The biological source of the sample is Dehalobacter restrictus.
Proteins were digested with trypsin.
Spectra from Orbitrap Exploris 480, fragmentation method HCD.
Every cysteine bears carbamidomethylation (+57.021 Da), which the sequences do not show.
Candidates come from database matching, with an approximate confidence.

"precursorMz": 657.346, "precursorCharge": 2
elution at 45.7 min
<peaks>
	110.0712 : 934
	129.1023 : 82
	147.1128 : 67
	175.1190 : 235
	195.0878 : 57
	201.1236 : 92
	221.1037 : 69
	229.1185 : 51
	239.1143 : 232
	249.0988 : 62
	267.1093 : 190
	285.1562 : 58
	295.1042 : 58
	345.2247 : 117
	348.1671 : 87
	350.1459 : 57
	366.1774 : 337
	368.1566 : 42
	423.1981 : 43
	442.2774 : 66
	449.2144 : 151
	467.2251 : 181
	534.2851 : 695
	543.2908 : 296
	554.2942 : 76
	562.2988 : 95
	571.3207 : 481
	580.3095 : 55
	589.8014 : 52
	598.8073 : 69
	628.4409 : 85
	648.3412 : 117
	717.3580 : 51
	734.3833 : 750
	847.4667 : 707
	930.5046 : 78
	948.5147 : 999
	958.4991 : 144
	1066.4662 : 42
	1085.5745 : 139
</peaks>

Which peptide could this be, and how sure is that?
VEHTIYPEAVR 0.99

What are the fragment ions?
175.12 y1 +R; 345.22 y3 +AV; 571.32 y5 +PE; 734.38 y6 +Y; 847.47 y7 +I; 948.51 y8 +T; 1085.57 y9 +H; 543.29 y9 2+; 229.12 b2 +VE; 366.18 b3 +H; 467.23 b4 +T; 580.31 b5 +I; 554.29 y5-NH3; 717.36 y6-NH3; 930.50 y8-H2O; 534.29 y9-H2O 2+; 598.81 y10-H2O 2+; 348.17 b3-H2O; 449.21 b4-H2O; 562.30 b5-H2O; 201.12 a2; 648.34 prec-H2O 2+; 221.10 int HT-H2O; 239.11 int HT; 249.10 int EH-H2O; 267.11 int EH; 350.15 int EHT-H2O; 368.16 int EHT; 110.07 immonium H

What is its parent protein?
Phosphoribosylglycinamide formyltransferase (purN, A0A857DHY9), residues 172 to 182.

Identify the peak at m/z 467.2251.
Ion b4 is the peak at m/z 467.2251: the first 4 residues (VEHT), charge 1+.

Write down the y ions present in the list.
y1, y3, y5, y6, y7, y8 and y9.

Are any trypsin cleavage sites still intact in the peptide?
Missed cleavages: none.